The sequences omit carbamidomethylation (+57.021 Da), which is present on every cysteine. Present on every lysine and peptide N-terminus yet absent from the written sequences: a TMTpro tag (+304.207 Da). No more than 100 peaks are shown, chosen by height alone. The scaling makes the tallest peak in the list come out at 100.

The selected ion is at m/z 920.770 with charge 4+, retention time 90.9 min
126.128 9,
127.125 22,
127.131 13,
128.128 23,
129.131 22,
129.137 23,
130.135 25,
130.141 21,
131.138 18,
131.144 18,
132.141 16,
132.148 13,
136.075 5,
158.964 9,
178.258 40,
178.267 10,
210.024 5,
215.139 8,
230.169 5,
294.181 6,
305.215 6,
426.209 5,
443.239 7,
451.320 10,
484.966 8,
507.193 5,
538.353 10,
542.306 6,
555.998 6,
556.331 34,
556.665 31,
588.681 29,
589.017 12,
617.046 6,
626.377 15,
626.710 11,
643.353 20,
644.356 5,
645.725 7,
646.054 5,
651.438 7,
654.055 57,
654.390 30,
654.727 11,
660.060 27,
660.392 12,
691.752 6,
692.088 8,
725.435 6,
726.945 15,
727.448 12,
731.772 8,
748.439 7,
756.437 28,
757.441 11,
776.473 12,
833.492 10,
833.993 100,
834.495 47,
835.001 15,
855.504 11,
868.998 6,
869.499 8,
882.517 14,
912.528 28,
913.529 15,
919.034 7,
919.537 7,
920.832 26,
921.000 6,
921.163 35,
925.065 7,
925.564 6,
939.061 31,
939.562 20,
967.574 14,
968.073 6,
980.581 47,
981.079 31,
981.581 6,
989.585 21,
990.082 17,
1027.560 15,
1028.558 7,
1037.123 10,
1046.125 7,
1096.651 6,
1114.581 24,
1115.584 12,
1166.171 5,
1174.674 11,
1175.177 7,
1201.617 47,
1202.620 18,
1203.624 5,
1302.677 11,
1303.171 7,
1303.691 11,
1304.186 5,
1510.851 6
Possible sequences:
1) KYRIPADVDPLTITSSLSSDGVLTVNGPR - 99%
Mods: only the fixed ones
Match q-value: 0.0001
Protein: Alpha-crystallin B chain (Cryab, P23927)
Position in protein: 121-149
Protein's organism: Mus musculus
Neutral mass: 3679.051 Da
Fragment matches: [(126.128, "reporter ion"), (127.125, "reporter ion"), (127.131, "reporter ion"), (128.128, "reporter ion"), (129.131, "reporter ion"), (129.137, "reporter ion"), (130.135, "reporter ion"), (130.141, "reporter ion"), (131.138, "reporter ion"), (131.144, "reporter ion"), (132.141, "reporter ion"), (132.148, "reporter ion"), (136.075, "immonium Y"), (215.139, "int LT"), (305.215, "tag ion"), (426.209, "y4-NH3+"), (443.239, "y4+"), (484.966, "b7+++"), (542.306, "y5+"), (556.331, "b9+++"), (556.665, "b9+++ M+1"), (588.681, "b10+++"), (589.017, "b10+++ M+1"), (626.377, "b11+++"), (626.710, "b11+++ M+1"), (643.353, "y6+"), (644.356, "y6+ M+1"), (660.060, "b12+++"), (660.392, "b12+++ M+1"), (726.945, "b7++"), (727.448, "b7++ M+1"), (756.437, "y7+"), (757.441, "y7+ M+1"), (776.473, "b8++"), (833.993, "b9++"), (834.495, "b9++ M+1"), (835.001, "b9++ M+2"), (855.504, "y8+"), (882.517, "b10++"), (912.528, "y9+"), (913.529, "y9+ M+1"), (939.061, "b11++"), (939.562, "b11++ M+1"), (980.581, "b12-H2O++"), (981.079, "b12-H2O++ M+1"), (981.581, "b12-H2O++ M+2"), (989.585, "b12++"), (990.082, "b12++ M+1"), (1027.560, "y10+"), (1028.558, "y10+ M+1"), (1037.123, "b13-H2O++"), (1046.125, "b13++"), (1096.651, "b14++"), (1114.581, "y11+"), (1115.584, "y11+ M+1"), (1174.674, "b16-H2O++"), (1175.177, "b16-H2O++ M+1"), (1201.617, "y12+"), (1202.620, "y12+ M+1"), (1203.624, "y12+ M+2"), (1510.851, "b23-NH3++")]

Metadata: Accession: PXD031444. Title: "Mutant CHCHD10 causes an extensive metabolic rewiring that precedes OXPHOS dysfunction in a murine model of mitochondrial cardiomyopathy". organism=Mus musculus. The study asks how mutant CHCHD10 drives metabolic rewiring and the mitochondrial integrated stress response in the heart before bioenergetic failure. Heart tissue from CHCHD10 knock-in mutant mice and wild-type controls was profiled by proteomics. Recorded for this sample: material: heart. The peptides come from proteins digested with trypsin. Fragmentation by HCD; spectra measured on Orbitrap Fusion Lumos.